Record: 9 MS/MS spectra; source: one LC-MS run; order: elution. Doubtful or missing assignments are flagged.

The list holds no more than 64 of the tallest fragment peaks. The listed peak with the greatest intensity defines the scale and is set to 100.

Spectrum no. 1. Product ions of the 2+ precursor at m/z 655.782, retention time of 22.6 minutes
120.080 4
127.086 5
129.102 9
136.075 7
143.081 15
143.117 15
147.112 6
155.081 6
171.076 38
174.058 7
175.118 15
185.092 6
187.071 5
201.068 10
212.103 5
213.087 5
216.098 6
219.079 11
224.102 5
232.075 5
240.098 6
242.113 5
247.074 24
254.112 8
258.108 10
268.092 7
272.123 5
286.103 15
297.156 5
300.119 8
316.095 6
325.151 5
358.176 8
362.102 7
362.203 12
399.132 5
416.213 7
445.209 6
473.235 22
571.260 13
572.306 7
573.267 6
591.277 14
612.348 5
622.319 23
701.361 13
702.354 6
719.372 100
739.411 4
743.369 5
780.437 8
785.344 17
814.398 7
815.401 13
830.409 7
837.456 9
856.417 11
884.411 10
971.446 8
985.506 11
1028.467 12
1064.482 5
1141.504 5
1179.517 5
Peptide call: MDS[Formyl]TEPPYSQK (75%); else MDST[Formyl]EPPYSQK (10%)
Too few site-determining ions to place the modification firmly.
Matched peaks (best match): 129.102 = y1-H2O | 136.075 = imm Y | 147.112 = y1 | 219.079 = a2 | 247.074 = b2 | 358.176 = internal PPY | 362.102 = b3 | 362.203 = y3 | 445.209 = internal PPYS | 573.267 = internal PPYSQ | 622.319 = y5 | 701.361 = y6-H2O | 719.372 = y6 | 830.409 = y7-H2O | 1064.482 = y9 | 1179.517 = y10

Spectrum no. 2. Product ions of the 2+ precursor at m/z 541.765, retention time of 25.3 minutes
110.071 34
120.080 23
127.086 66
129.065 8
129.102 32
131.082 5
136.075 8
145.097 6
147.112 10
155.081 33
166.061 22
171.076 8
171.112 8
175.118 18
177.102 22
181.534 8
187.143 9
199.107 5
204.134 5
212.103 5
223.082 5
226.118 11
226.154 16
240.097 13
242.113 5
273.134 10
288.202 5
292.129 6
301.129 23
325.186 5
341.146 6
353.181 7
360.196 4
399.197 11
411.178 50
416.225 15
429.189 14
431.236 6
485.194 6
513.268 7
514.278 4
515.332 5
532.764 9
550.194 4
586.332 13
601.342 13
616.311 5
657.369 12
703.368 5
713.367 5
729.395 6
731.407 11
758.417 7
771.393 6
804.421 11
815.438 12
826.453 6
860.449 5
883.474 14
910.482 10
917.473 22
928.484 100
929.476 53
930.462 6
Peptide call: [Formyl]-HGESELNLR (70%)
Matched peaks: 110.071 = imm H | 166.061 = b1 | 175.118 = y1 | 223.082 = b2 | 288.202 = y2 | 341.146 = b6++ | 515.332 = y4 | 532.764 = prec-H2O++ | 550.194 = b5-H2O | 731.407 = y6 | 860.449 = y7 | 917.473 = y8

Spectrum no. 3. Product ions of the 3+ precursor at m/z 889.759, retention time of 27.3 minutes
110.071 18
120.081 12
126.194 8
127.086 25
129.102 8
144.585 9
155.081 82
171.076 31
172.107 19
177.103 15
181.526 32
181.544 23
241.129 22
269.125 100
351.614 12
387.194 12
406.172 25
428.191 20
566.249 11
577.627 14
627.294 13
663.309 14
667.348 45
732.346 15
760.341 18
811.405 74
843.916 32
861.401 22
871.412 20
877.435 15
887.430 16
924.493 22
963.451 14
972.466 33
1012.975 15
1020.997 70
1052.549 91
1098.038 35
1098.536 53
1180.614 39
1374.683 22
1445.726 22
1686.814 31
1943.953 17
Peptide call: GFPGNPGPP[Oxidation]GSP[Oxidation]GAAGHQGAIGSP[Oxidation]GPAGPR (35%)
Matched peaks: 110.071 = imm H | 120.081 = imm F | 127.086 = internal PG-CO | 155.081 = internal PG | 171.076 = internal P[Oxidation]G | 177.103 = a2 | 269.125 = internal PGN | 627.294 = b7 | 667.348 = y7 | 811.405 = y9 | 843.916 = y19++ | 887.430 = y20++ | 924.493 = y10 | 963.451 = b11-H2O | 972.466 = y22++ | 1020.997 = y23++ | 1052.549 = y12 | 1098.038 = y25++ | 1098.536 = y25++ M+1 | 1180.614 = y13 | 1374.683 = y15 | 1445.726 = y16 | 1686.814 = y19 | 1943.953 = y22

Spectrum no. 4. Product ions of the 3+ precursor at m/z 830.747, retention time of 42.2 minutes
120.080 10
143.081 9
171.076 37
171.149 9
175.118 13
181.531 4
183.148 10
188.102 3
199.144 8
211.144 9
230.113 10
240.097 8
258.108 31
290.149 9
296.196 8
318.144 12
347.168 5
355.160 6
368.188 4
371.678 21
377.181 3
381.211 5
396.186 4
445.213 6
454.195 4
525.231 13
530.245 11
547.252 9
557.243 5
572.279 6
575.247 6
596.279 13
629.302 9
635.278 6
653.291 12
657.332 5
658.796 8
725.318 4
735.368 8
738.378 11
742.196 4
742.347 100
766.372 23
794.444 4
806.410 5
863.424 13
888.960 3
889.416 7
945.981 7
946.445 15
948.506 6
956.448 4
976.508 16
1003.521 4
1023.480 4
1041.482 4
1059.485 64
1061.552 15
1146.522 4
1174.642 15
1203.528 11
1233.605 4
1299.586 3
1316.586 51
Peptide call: VVPLP[Oxidation]GP[Oxidation]P[Oxidation]GAAGLP[Oxidation]GSP[Oxidation]GFP[Oxidation]GPQGDR (70%)
Matched peaks: 120.080 = imm F | 143.081 = internal AA | 171.076 = internal P[Oxidation]G | 171.149 = a2 | 175.118 = y1 | 183.148 = internal PL-CO | 199.144 = b2 | 211.144 = internal PL | 240.097 = internal P[Oxidation]GS-H2O | 258.108 = internal P[Oxidation]GS | 290.149 = y2 | 296.196 = b3 | 318.144 = internal P[Oxidation]GF | 347.168 = y3 | 355.160 = internal P[Oxidation]P[Oxidation]GA | 371.678 = y7++ | 381.211 = internal PLP[Oxidation]G | 396.186 = internal P[Oxidation]GPQ | 445.213 = y8++ | 454.195 = internal P[Oxidation]GP[Oxidation]P[Oxidation]G | 525.231 = internal P[Oxidation]GP[Oxidation]P[Oxidation]GA | 530.245 = y10++ | 572.279 = y5 | 575.247 = internal P[Oxidation]GSP[Oxidation]GF | 629.302 = y6 | 658.796 = y13++ | 725.318 = y7-NH3 | 742.347 = y7 | 889.416 = y8 | 946.445 = y9 | 956.448 = y20++ | 1041.482 = y22++ | 1059.485 = y10 | 1061.552 = b12 | 1146.522 = y11 | 1174.642 = b13 | 1203.528 = y12 | 1316.586 = y13

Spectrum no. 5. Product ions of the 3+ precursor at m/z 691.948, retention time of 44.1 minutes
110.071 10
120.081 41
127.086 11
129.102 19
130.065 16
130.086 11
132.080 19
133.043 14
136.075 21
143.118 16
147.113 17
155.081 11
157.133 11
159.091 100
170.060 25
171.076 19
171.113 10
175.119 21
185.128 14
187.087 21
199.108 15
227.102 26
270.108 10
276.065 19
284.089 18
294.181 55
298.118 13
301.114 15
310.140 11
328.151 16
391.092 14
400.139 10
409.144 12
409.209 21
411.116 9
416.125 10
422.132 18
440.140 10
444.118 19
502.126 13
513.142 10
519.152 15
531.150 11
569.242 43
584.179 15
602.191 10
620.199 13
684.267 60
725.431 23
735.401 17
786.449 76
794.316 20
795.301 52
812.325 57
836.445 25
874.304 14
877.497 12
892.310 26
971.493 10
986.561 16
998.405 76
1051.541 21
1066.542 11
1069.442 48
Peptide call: EGN[Deamidated]C[Carbamidomethyl]SAQSGLAWQDC[Carbamidomethyl]DFK (95%)
Molecular formula: C85H124N24O33S2 | Matched intensity: 59% | Residues whose order the peaks leave open: E1-A6, Q7-G9
Matched peaks: 120.081 = imm F | 129.102 = y1-H2O | 130.086 = y1-NH3 | 133.043 = imm C(cam) | 143.118 = internal GL-CO | 147.113 = y1 | 157.133 = internal LA-CO | 159.091 = imm W | 171.113 = internal GL | 185.128 = internal LA | 276.065 = internal N[Deamidated]C[Carbamidomethyl] | 284.089 = b3-H2O | 294.181 = y2 | 391.092 = internal DC[Carbamidomethyl]D | 409.209 = y3 | 444.118 = b4-H2O | 519.152 = internal QDC[Carbamidomethyl]D | 531.150 = b5-H2O | 569.242 = y4 | 602.191 = b6-H2O | 620.199 = b6 | 684.267 = y5 | 794.316 = y6-H2O | 795.301 = y6-NH3 | 812.325 = y6 | 874.304 = b9-H2O | 892.310 = b9 | 998.405 = y7 | 1069.442 = y8

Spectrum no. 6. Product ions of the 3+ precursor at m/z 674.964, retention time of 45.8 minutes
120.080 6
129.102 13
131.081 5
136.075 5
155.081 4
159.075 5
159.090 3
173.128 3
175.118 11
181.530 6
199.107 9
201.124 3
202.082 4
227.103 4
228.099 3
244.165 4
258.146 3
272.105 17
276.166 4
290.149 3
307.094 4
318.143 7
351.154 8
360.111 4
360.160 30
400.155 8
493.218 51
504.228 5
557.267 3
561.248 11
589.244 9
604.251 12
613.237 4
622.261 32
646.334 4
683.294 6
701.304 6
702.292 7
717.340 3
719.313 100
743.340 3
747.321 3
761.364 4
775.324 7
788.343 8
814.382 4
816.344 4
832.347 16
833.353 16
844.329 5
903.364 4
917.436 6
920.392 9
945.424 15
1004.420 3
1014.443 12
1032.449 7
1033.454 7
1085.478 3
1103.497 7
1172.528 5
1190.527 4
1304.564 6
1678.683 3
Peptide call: C[Pyro-carbamidomethyl]KPGYWGLSASNPEGC[Carbamidomethyl]TR (75%)
Matched peaks: 131.081 = internal SA-CO | 136.075 = imm Y | 155.081 = internal PG | 159.075 = internal SA | 159.090 = imm W | 173.128 = internal LS-CO | 175.118 = y1 | 199.107 = internal PE-CO | 201.124 = internal LS | 202.082 = internal SN | 227.103 = internal PE | 258.146 = internal GLS | 272.105 = b2 | 276.166 = y2 | 318.143 = internal PGY | 360.160 = y6++ | 493.218 = y4 | 561.248 = a5 | 589.244 = b5 | 604.251 = y5-H2O | 622.261 = y5 | 702.292 = y6-NH3 | 719.313 = y6 | 775.324 = b6 | 832.347 = b7 | 833.353 = y7 | 903.364 = y8-NH3 | 917.436 = a8 | 920.392 = y8 | 945.424 = b8 | 1014.443 = b9-H2O | 1032.449 = b9 | 1033.454 = b9 M+1 | 1085.478 = b10-H2O | 1103.497 = b10 | 1172.528 = b11-H2O | 1190.527 = b11 | 1304.564 = b12

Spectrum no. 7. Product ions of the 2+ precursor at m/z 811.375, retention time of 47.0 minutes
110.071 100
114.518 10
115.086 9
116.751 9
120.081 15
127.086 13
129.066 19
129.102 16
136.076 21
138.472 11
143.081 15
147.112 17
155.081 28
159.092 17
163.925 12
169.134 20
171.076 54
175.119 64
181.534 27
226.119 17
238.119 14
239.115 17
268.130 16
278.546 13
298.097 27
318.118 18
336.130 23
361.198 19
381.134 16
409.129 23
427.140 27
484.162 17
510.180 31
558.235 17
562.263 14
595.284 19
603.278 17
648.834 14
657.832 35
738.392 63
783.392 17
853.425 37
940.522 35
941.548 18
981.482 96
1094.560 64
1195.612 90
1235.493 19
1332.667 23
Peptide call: EC[Carbamidomethyl]HTIQN[Deamidated]YTLWR (98%)
Molecular formula: C71H104N20O22S | Matched intensity: 57% | Residues whose order the peaks leave open: E1-C2, Y8-L10
Matched peaks: 110.071 = imm H | 136.076 = imm Y | 159.092 = imm W | 175.119 = y1 | 239.115 = internal HT | 298.097 = internal C[Carbamidomethyl]H | 361.198 = y2 | 409.129 = b3-H2O | 427.140 = b3 | 510.180 = b4-H2O | 657.832 = y10-H2O++ | 738.392 = y5 | 853.425 = y6 | 981.482 = y7 | 1094.560 = y8 | 1195.612 = y9 | 1332.667 = y10

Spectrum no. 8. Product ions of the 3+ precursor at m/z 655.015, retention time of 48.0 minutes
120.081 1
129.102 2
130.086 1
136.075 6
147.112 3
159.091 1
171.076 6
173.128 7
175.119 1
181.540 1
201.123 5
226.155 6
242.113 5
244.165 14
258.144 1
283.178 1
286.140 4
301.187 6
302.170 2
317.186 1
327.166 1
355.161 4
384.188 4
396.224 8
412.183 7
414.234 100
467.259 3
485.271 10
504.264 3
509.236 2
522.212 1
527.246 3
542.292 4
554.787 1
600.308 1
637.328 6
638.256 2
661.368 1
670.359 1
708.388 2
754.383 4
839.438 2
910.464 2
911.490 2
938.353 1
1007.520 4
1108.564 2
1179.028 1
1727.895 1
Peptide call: GVP[Oxidation]GP[Oxidation]SGKP[Oxidation]GIPGVPGFP[Oxidation]GPK (5%); else GVP[Oxidation]GP[Oxidation]SGKPGIP[Oxidation]GVPGFP[Oxidation]GPK (5%); else GVP[Oxidation]GP[Oxidation]SGKPGIPGVP[Oxidation]GFP[Oxidation]GPK (5%); else GVP[Oxidation]GPSGKP[Oxidation]GIP[Oxidation]GVPGFP[Oxidation]GPK (5%)
Too few site-determining ions to place the modification firmly.
Matched peaks (best match): 120.081 = imm F | 129.102 = a2 | 130.086 = y1-NH3 | 147.112 = y1 | 171.076 = internal P[Oxidation]G | 226.155 = y2-H2O | 244.165 = y2 | 283.178 = y3-H2O | 301.187 = y3 | 327.166 = b4 | 396.224 = y4-H2O | 414.234 = y4 | 509.236 = b6-H2O | 527.246 = b6

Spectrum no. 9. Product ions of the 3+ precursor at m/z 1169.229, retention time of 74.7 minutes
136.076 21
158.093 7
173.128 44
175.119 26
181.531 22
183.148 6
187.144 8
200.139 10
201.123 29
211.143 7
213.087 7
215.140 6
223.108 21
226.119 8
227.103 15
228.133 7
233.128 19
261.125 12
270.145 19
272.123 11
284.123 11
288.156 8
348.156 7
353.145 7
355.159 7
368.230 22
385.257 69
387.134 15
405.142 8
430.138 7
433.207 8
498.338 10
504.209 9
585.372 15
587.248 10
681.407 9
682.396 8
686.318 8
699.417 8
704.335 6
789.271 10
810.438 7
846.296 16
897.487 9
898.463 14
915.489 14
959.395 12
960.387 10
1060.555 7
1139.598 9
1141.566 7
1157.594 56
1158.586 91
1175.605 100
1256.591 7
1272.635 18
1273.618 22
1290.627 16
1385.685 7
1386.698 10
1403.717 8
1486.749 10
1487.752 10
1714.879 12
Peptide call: no confident match

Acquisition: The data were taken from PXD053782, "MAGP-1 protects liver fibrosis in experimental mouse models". Origin (species): Mus musculus. Sample conditions: material: liver extracellular matrix scaffold; genotype: wild type (Mfap2+/+ littermate); treatment: carbon tetrachloride (CCl4) injection; time: 8 weeks of CCl4; extract: decellularized insoluble matrix, in-solution digest. Proteins were digested with trypsin. Fragmentation was carried out by HCD, with LTQ Orbitrap Elite as the instrument.